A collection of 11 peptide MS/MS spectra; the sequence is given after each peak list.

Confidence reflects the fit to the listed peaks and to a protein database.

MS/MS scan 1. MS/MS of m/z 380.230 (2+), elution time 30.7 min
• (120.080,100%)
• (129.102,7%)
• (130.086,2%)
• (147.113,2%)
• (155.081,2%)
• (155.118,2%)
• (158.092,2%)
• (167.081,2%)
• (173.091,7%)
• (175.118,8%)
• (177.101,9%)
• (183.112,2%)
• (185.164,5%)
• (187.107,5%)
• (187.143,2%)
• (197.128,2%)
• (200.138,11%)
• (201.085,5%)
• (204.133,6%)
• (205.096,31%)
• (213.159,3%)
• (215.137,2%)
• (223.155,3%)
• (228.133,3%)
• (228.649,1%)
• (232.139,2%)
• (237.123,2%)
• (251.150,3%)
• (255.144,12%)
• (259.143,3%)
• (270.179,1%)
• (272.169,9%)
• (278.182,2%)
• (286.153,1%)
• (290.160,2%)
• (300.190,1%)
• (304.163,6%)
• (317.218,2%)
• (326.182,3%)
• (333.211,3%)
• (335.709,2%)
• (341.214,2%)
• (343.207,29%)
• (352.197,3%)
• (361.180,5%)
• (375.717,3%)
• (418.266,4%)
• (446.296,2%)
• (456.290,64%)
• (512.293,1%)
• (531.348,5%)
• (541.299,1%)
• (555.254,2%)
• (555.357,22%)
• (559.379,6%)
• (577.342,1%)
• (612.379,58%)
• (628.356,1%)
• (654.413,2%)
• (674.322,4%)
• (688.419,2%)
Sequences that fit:
- FGVLAPR [99%]
Mods: none
Order not fixed by the main ion series: none
Fragment annotation: 120.080 (imm(F)); 158.092 (y1-NH3); 175.118 (y1); 177.101 (a2); 185.164 (internal-VL-CO); 205.096 (b2); 213.159 (internal-VL); 228.649 (y4^2); 255.144 (y2-NH3); 270.179 (internal-GVL); 272.169 (y2); 278.182 (y5^2); 286.153 (b3-H2O); 304.163 (b3); 326.182 (y3-NH3); 341.214 (internal-GVLA); 343.207 (y3); 456.290 (y4); 555.357 (y5); 612.379 (y6)

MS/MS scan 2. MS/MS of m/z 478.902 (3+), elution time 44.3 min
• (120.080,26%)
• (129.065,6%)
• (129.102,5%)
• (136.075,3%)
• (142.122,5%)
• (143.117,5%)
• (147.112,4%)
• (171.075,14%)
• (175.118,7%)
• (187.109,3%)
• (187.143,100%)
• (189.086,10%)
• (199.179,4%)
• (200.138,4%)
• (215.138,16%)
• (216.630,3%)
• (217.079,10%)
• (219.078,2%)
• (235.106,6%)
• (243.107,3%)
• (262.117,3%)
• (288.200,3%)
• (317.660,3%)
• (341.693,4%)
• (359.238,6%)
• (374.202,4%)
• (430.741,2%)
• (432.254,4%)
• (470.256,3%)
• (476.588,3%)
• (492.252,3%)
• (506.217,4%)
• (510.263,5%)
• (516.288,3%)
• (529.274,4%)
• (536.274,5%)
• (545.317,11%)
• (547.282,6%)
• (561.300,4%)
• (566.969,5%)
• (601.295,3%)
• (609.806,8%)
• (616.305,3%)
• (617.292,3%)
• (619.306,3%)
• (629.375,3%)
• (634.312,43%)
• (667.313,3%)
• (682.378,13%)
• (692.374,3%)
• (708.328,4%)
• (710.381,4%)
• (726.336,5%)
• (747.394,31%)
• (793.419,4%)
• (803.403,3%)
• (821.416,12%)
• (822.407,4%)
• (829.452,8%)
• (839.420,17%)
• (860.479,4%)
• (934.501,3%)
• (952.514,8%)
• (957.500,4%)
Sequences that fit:
- TDFNQFHWAIR [99%]
Mods: none
Order not fixed by the main ion series: none
Fragment annotation: 120.080 (imm(F)); 175.118 (y1); 189.086 (a2); 217.079 (b2); 288.200 (y2); 341.693 (y5^2); 359.238 (y3); 536.274 (y8^2); 545.317 (y4); 601.295 (y9-NH3^2); 609.806 (y9^2); 667.313 (y10^2); 682.378 (y5); 829.452 (y6); 957.500 (y7)

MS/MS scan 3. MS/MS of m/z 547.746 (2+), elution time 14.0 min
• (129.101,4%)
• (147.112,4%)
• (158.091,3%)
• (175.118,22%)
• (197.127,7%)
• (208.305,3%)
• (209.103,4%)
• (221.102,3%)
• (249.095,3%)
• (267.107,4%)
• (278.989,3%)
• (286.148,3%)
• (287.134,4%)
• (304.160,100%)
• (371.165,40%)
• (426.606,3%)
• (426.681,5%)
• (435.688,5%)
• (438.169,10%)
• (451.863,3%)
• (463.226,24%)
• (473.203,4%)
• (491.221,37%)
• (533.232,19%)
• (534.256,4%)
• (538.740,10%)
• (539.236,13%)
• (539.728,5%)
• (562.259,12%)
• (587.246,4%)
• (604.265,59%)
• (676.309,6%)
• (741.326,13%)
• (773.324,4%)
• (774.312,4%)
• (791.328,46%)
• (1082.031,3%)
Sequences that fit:
- (-17.03)-QLEHANDER [99%]
Mods: cyclisation to pyroglutamate on the N-terminus
Order not fixed by the main ion series: Q1-L2, N6-D7
Fragment annotation: 158.091 (y1-NH3); 175.118 (y1); 197.127 (a2); 209.103 (internal-HA); 249.095 (internal-EH-H2O); 267.107 (internal-EH); 286.148 (y2-H2O); 287.134 (y2-NH3); 304.160 (y2); 371.165 (y6^2); 426.681 (y7-H2O^2); 435.688 (y7^2); 438.169 (internal-HAND); 463.226 (a4); 491.221 (b4); 533.232 (y4); 538.740 (parent-H2O^2); 539.236 (parent-NH3^2); 562.259 (b5); 604.265 (y5); 741.326 (y6); 773.324 (b7-H2O); 791.328 (b7)

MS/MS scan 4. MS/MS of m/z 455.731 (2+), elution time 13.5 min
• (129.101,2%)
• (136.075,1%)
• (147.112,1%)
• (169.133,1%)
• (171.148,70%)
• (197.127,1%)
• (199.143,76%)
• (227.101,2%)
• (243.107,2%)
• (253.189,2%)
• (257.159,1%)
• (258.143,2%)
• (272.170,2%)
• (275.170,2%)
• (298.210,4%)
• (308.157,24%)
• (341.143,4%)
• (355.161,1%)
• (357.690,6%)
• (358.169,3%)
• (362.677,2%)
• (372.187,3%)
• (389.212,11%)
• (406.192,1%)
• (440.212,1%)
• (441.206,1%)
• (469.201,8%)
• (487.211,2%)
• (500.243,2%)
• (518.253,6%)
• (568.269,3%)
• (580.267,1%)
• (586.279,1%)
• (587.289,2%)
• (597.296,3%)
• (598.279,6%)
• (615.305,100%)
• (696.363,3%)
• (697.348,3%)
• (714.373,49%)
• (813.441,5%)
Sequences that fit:
- VSHWEPR [90%]
Mods: none
Order not fixed by the main ion series: W4-E5, P6-R7
Fragment annotation: 272.170 (y2); 362.677 (y5^2); 406.192 (y6^2); 587.289 (y4)

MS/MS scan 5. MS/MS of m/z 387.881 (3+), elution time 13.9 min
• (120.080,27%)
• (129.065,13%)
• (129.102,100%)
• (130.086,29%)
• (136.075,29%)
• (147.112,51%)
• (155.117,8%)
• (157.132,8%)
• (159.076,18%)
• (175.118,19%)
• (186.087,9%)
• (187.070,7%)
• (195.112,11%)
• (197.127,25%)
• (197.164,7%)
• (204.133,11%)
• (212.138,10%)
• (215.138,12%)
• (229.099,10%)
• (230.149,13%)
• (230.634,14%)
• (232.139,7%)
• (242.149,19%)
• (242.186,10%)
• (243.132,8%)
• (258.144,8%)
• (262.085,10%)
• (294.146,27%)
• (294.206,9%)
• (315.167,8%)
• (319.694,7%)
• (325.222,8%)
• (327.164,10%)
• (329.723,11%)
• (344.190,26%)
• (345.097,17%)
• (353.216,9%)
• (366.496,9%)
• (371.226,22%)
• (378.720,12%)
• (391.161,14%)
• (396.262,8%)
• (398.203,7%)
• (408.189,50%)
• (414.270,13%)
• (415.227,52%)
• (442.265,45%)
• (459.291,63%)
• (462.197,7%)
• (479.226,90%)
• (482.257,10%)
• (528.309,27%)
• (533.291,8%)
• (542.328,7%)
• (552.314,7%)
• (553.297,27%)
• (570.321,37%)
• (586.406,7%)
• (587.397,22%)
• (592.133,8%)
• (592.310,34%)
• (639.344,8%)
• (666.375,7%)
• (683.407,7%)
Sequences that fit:
- KIEAQLANM(+15.99)K [99%]
Mods: oxidation on M9
Order not fixed by the main ion series: K1-I2
Fragment annotation: 129.102 (y1-H2O); 130.086 (y1-NH3); 147.112 (y1); 230.149 (y2-CH4SO); 242.186 (b2); 294.146 (y2); 344.190 (y3-CH4SO); 353.216 (b3-H2O); 371.226 (b3); 391.161 (y3-NH3); 408.189 (y3); 414.270 (a4); 415.227 (y4-CH4SO); 442.265 (b4); 462.197 (y4-NH3); 479.226 (y4); 528.309 (y5-CH4SO); 542.328 (a5); 552.314 (b5-H2O); 553.297 (b5-NH3); 570.321 (b5); 592.310 (y5); 666.375 (b6-NH3); 683.407 (b6)

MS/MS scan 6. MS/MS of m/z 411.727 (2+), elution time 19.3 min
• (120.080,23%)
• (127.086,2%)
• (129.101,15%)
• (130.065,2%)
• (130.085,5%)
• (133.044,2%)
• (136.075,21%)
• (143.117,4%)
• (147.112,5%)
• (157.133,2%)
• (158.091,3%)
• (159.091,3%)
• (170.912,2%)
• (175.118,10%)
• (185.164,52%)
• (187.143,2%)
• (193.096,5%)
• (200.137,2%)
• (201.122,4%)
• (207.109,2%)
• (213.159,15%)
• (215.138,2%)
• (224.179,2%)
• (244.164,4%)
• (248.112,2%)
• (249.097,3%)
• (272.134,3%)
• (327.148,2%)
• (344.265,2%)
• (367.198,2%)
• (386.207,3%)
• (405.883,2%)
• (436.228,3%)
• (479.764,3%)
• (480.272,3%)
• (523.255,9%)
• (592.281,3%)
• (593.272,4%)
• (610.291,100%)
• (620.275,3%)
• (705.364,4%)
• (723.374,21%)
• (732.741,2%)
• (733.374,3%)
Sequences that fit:
- VLSSFNR [99%]
Mods: none
Order not fixed by the main ion series: F5-N6
Fragment annotation: 120.080 (imm(F)); 158.091 (y1-NH3); 175.118 (y1); 185.164 (a2); 201.122 (internal-LS); 213.159 (b2); 272.134 (y2-NH3); 436.228 (y3); 523.255 (y4); 592.281 (y5-H2O); 610.291 (y5); 705.364 (y6-H2O); 723.374 (y6)

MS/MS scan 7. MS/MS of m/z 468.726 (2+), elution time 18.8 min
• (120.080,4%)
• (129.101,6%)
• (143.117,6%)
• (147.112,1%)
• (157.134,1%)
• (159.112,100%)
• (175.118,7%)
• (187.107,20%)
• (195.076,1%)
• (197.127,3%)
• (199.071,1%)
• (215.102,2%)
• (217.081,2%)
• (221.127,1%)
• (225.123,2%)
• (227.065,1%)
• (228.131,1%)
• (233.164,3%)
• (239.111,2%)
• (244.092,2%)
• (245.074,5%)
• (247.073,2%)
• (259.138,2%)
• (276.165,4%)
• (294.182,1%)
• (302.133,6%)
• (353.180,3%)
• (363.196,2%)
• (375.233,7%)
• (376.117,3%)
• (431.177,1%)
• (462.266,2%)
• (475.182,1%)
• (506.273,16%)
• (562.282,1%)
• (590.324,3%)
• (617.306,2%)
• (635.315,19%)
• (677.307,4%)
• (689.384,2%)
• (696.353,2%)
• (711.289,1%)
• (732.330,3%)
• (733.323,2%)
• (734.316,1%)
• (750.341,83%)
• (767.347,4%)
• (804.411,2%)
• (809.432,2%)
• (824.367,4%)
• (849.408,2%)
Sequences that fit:
- SVDEMVTR [99%]
Mods: none
Order not fixed by the main ion series: none
Fragment annotation: 159.112 (a2); 175.118 (y1); 187.107 (b2); 215.102 (internal-VD); 217.081 (internal-DE-CO); 227.065 (internal-DE-H2O); 245.074 (internal-DE); 259.138 (y2-NH3); 276.165 (y2); 302.133 (b3); 375.233 (y3); 376.117 (internal-DEM); 431.177 (b4); 475.182 (internal-VDEM); 506.273 (y4); 617.306 (y5-H2O); 635.315 (y5); 732.330 (y6-H2O); 750.341 (y6); 849.408 (y7)

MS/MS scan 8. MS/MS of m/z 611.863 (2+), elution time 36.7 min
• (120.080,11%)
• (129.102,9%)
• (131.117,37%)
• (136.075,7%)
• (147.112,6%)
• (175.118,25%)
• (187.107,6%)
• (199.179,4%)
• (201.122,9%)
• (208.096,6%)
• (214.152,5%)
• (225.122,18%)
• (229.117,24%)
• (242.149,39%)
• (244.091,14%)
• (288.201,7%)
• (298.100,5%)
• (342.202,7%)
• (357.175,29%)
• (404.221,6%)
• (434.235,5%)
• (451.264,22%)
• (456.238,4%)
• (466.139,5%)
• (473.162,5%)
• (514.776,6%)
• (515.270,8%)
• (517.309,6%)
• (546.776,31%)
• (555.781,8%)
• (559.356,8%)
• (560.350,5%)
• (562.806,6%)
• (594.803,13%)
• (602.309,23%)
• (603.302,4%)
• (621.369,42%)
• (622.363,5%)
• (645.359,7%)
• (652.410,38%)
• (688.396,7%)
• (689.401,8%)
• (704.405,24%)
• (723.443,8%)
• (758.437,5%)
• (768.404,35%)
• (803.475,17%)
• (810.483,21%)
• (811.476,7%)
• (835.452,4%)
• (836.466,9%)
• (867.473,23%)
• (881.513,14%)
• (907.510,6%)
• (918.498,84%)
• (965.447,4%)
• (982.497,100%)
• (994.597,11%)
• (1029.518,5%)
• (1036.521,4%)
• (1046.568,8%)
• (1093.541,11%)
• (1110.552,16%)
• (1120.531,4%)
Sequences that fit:
- VELASAPAPIVR [99%]
Mods: none
Order not fixed by the main ion series: V1-E2, P7-V11
Fragment annotation: 175.118 (y1); 201.122 (a2); 229.117 (b2); 342.202 (b3); 652.410 (y6); 723.443 (y7); 810.483 (y8); 881.513 (y9); 994.597 (y10)

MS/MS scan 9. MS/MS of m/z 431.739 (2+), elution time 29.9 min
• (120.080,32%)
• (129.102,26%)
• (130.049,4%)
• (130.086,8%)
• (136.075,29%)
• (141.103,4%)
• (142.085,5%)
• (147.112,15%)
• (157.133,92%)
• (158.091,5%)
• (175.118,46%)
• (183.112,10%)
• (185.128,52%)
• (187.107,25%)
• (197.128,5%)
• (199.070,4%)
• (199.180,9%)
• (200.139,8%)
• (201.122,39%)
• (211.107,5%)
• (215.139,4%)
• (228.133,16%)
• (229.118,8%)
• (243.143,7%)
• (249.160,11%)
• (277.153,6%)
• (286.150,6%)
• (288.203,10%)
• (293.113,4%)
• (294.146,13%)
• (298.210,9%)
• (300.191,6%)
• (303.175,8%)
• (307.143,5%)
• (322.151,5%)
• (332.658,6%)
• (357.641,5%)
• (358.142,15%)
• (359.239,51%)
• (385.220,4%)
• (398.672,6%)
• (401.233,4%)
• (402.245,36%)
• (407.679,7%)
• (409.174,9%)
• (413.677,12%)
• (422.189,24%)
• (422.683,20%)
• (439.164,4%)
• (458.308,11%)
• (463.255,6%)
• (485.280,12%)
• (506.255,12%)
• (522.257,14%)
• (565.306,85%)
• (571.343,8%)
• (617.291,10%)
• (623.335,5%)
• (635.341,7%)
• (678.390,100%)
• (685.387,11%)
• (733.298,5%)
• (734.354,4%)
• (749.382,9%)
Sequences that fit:
- INILDM(+15.99)K [90%]
Mods: oxidation on M6
Order not fixed by the main ion series: none
Fragment annotation: 129.102 (y1-H2O); 130.086 (y1-NH3); 147.112 (y1); 200.139 (a2); 211.107 (b2-NH3); 228.133 (b2); 294.146 (y2); 409.174 (y3); 522.257 (y4); 571.343 (y5-CH4SO); 635.341 (y5); 685.387 (y6-CH4SO); 749.382 (y6)

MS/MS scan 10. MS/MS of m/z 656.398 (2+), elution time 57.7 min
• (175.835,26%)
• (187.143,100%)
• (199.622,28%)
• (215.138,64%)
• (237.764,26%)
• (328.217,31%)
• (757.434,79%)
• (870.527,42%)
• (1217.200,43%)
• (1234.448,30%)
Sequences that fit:
- TLLNLPELSLAK [90%]
Mods: none
Order not fixed by the main ion series: T1-L2, P6-K12
Fragment annotation: 187.143 (a2); 215.138 (b2); 328.217 (b3); 757.434 (y7); 870.527 (y8)

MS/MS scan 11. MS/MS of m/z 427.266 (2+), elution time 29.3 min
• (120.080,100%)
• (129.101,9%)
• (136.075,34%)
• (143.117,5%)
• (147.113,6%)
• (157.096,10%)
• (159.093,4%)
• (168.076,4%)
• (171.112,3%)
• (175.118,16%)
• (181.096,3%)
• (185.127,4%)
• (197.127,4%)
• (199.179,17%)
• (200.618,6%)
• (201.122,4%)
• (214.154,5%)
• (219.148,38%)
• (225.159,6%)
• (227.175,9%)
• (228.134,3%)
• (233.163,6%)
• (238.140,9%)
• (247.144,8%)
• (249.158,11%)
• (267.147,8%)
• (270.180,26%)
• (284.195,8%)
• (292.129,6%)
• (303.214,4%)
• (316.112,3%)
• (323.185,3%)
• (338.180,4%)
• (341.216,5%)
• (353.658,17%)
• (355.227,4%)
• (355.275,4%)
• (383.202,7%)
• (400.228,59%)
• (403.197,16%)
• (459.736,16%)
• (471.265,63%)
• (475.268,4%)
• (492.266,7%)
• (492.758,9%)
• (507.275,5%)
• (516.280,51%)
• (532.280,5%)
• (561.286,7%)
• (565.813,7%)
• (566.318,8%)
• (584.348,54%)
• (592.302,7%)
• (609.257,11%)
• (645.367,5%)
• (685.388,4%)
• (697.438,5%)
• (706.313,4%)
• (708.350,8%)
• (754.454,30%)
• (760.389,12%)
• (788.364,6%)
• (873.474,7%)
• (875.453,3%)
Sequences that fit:
- VGLLAPAGR [99%]
Mods: none
Order not fixed by the main ion series: P6-G8
Fragment annotation: 129.101 (a2); 157.096 (b2); 175.118 (y1); 200.618 (y4^2); 270.180 (b3); 284.195 (internal-GLL); 383.202 (y4-NH3); 400.228 (y4); 471.265 (y5); 584.348 (y6); 697.438 (y7); 754.454 (y8)

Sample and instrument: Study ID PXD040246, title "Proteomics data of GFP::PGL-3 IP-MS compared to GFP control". organism=Caenorhabditis elegans. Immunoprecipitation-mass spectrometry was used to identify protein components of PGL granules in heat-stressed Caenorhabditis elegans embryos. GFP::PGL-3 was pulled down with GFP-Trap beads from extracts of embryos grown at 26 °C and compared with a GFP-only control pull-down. Embryo extracts incubated with GFP-Trap beads, washed, boiled in SDS buffer, SDS-PAGE and in-gel digestion; nanoLC (C18, 73-min gradient) on Orbitrap Exploris 480 with FAIMS Pro (CV -45/-65), DDA, label-free quantification. Experimental condition: material: embryos; treatment: heat stress (26 °C); extract: GFP-Trap immunoprecipitation. Peptides were generated by digestion with trypsin. MS instrument: Orbitrap Exploris 480 | fragmentation: HCD.